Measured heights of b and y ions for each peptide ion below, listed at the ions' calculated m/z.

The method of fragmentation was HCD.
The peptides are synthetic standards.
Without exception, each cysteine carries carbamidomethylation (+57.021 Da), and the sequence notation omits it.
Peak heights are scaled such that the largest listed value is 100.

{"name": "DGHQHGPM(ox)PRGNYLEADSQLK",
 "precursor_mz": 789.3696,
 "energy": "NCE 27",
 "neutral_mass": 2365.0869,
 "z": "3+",
 "peaks": [[147.113, 41, "y(1)"], [260.197, 21, "y(2)"], [310.115, 27, "b(3)"], [438.173, 53, "b(4)"], [475.287, 42, "y(4)"], [575.232, 29, "b(5)"], [745.884, 19, "y(13) 2+"], [853.379, 17, "b(15) 2+"], [867.928, 15, "y(15) 2+"], [896.438, 71, "y(16) 2+"], [946.411, 55, "b(17) 2+"], [964.968, 100, "y(17) 2+"], [1028.997, 29, "y(18) 2+"], [1053.956, 34, "b(19) 2+"], [1110.498, 29, "b(20) 2+"]]}

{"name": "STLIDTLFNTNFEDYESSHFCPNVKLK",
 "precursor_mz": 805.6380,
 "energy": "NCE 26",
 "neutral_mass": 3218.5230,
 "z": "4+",
 "peaks": [[147.113, 16, "y(1)"], [189.087, 80, "b(2)"], [260.197, 12, "y(2)"], [302.171, 94, "b(3)"], [388.292, 7, "y(3)"], [415.255, 58, "b(4)"], [530.282, 21, "b(5)"], [571.811, 7, "y(9) 2+"], [631.330, 33, "b(6)"], [658.843, 28, "y(11) 2+"], [667.312, 15, "y(16) 3+"], [698.456, 18, "y(6)"], [723.364, 35, "y(12) 2+"], [739.009, 11, "y(18) 3+"], [744.414, 34, "b(7)"], [804.896, 37, "y(13) 2+"], [826.046, 13, "y(20) 3+"], [862.409, 94, "y(14) 2+"], [863.741, 13, "y(21) 3+"], [926.930, 100, "y(15) 2+"], [1000.465, 85, "y(16) 2+"], [1057.486, 70, "y(17) 2+"], [1108.010, 49, "y(18) 2+"], [1165.031, 52, "y(19) 2+"], [1238.566, 34, "y(20) 2+"]]}

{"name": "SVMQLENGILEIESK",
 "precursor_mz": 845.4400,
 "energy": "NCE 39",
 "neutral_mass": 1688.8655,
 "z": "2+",
 "peaks": [[147.113, 26, "y(1)"], [187.108, 100, "b(2)"], [234.145, 97, "y(2)"], [318.148, 25, "b(3)"], [363.187, 48, "y(3)"], [446.207, 14, "b(4)"], [476.271, 74, "y(4)"], [559.291, 7, "b(5)"], [605.314, 57, "y(5)"], [688.333, 2, "b(6)"], [718.398, 78, "y(6)"], [752.390, 11, "y(13) 2+"], [831.482, 8, "y(7)"], [859.398, 5, "b(8)"], [888.504, 30, "y(8)"], [1002.547, 32, "y(9)"], [1131.589, 27, "y(10)"], [1244.673, 18, "y(11)"], [1372.732, 2, "y(12)"]]}